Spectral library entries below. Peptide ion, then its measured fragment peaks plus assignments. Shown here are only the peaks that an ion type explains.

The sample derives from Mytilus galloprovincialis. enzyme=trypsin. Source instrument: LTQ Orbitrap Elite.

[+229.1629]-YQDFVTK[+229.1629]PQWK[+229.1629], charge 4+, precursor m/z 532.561
120.081 = 335 <immonium F> | 136.076 = 298 <immonium Y> | 159.092 = 151 <immonium W>
230.171 = 789 <tag ion> | 376.277 = 402 <y1> | 521.294 = 93 <b2>
562.356 = 223 <y2> | 619.296 = 75 <b3-NH3> | 636.319 = 1000 <b3>
673.384 = 94 <y3-NH3> | 783.392 = 114 <b4> | 787.470 = 348 <y4>
Estimated probability: 0.99

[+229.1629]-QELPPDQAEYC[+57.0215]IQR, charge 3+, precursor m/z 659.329
101.071 = 67 <immonium Q> | 133.043 = 93 <immonium C(cam)> | 136.076 = 107 <immonium Y>
175.119 = 267 <y1> | 230.170 = 250 <tag ion> | 310.140 = 105 <internal PPD>
358.228 = 243 <b1> | 459.276 = 195 <a2> | 487.271 = 778 <b2>
525.241 = 72 <y8-H2O^2> | 572.358 = 192 <a3> | 576.290 = 104 <y4>
600.355 = 1000 <b3> | 739.355 = 292 <y5> | 868.396 = 137 <y6>
909.489 = 119 <b6> | 939.430 = 232 <y7> | 1067.489 = 139 <y8>
1182.512 = 187 <y9>
Estimated probability: 0.99

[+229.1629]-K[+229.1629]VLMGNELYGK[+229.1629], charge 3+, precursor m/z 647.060
136.076 = 139 <immonium Y> | 230.170 = 1000 <tag ion> | 376.276 = 164 <y1>
433.296 = 548 <y2> | 587.427 = 134 <b1> | 596.362 = 650 <y3>
709.442 = 284 <y4> | 930.627 = 123 <b4> | 1009.547 = 137 <y7>
1230.735 = 221 <b7>
Estimated probability: 0.99